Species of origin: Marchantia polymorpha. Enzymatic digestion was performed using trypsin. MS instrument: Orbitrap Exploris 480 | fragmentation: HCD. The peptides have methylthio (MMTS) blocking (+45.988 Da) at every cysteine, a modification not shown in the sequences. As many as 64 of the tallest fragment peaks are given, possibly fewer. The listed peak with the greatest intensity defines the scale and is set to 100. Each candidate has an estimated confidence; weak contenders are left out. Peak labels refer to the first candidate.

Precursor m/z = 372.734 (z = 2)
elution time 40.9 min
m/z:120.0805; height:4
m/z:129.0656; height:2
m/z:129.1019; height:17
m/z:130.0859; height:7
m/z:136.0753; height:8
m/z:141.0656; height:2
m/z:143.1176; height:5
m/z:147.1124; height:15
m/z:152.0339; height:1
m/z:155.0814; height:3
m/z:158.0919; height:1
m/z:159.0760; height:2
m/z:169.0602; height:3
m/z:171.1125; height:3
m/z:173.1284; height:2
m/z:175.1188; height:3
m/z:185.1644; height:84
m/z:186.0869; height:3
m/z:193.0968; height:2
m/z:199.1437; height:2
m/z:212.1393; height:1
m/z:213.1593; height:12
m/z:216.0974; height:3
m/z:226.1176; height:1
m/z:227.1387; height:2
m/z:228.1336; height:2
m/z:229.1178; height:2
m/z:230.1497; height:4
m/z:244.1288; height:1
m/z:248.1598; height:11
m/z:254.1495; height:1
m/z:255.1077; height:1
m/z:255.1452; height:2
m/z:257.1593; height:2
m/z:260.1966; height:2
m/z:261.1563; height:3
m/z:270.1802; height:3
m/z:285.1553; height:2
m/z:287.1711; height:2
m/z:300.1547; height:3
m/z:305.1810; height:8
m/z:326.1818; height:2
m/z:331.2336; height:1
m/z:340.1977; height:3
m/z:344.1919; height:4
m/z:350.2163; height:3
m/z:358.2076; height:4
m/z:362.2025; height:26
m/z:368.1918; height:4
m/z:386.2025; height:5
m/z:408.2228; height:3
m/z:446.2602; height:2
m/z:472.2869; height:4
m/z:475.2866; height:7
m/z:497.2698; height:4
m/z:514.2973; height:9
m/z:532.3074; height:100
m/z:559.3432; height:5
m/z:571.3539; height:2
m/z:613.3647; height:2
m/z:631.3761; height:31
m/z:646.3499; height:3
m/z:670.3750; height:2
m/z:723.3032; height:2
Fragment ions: y(6) = 532.3074, a(2) = 185.1644, y(7) = 631.3761, y(4) = 362.2025, y(1)-H2O = 129.1019, y(1) = 147.1124, b(2) = 213.1593, y(2) = 248.1598, y(6)-H2O = 514.2973, y(3) = 305.1810, y(1)-NH3 = 130.0859, y(5) = 475.2866, internal GL-CO = 143.1176, y(4)-H2O = 344.1919, y(2)-H2O = 230.1497, internal GL = 171.1125, b(3) = 270.1802, internal GGT = 216.0974, y(7)-H2O = 613.3647, internal GT-H2O = 141.0656, internal GLG = 228.1336, y(3)-H2O = 287.1711, internal GT = 159.0760, internal GLGG = 285.1553
ID: LVGLGGTK (0.99)
Mods: none
Calculated monoisotopic mass: 743.4541 Da
Explained intensity: 77%
Bond coverage: 7 of 7
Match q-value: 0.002
Source protein: Keratin, type II cytoskeletal 2 epidermal (KRT2, P35908)
Location: 63-70
Cleavage: one end was not made by the enzyme